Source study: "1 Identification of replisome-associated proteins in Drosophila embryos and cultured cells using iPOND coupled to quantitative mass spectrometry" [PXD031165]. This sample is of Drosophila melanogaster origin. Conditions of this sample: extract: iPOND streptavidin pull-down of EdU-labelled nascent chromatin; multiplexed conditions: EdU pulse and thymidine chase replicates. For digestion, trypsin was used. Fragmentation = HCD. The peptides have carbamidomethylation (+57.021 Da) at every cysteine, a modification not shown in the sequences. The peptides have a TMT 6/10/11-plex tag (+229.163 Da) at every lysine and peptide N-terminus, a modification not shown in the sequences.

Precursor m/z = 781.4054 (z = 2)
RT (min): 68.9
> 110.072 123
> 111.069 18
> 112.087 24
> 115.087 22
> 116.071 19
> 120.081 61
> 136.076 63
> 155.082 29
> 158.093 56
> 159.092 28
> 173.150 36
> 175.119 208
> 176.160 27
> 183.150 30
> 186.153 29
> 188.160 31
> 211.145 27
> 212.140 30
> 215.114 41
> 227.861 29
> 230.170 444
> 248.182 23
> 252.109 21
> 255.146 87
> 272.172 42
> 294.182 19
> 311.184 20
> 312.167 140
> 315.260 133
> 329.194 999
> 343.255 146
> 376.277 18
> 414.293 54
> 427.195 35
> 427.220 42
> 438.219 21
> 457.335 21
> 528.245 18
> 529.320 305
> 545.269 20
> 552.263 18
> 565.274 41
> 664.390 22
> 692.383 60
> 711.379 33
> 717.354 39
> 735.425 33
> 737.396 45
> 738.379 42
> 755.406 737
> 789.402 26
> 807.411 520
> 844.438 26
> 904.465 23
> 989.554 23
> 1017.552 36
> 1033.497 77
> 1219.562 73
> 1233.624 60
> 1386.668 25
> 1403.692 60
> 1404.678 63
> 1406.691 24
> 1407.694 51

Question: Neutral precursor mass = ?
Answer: The m/z less the proton mass (1.00728), all multiplied by 2, is 1560.796 Da.

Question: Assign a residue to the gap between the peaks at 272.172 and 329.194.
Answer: That is a gap of 57.022, so it matches glycine (G) (residue mass 57.021).

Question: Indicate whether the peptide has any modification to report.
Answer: Nope.

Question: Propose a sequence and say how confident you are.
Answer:
1. IADYDPLTDGPR, confident

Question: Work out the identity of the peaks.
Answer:
112.087: immonium R-NH3
136.076: immonium Y
155.082: int. GP
158.093: y1-NH3
175.119: y1
183.150: int. PL-CO
211.145: int. PL
230.170: whole tag
255.146: y2-NH3
272.172: y2
311.184: y3-H2O
312.167: y3-NH3
315.260: a1
329.194: y3
343.255: b1
414.293: b2
427.195: y4-NH3
427.220: int. DPLT
528.245: y5-NH3
529.320: b3
545.269: y5
664.390: a4
692.383: b4
737.396: y7-H2O
738.379: y7-NH3
755.406: y7
789.402: b5-H2O
807.411: b5
904.465: b6
989.554: a7
1017.552: b7
1033.497: y9
1219.562: y11
1233.624: b9

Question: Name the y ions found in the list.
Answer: y1, y2, y3, y5, y7, y9 and y11.

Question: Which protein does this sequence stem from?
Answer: LIM and SH3 domain protein Lasp (Lasp, Q8I7C3), residues 485 to 496.

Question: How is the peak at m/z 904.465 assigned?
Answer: m/z 904.465 is identified as b6, representing the first 6 residues (IADYDP), charge 1+.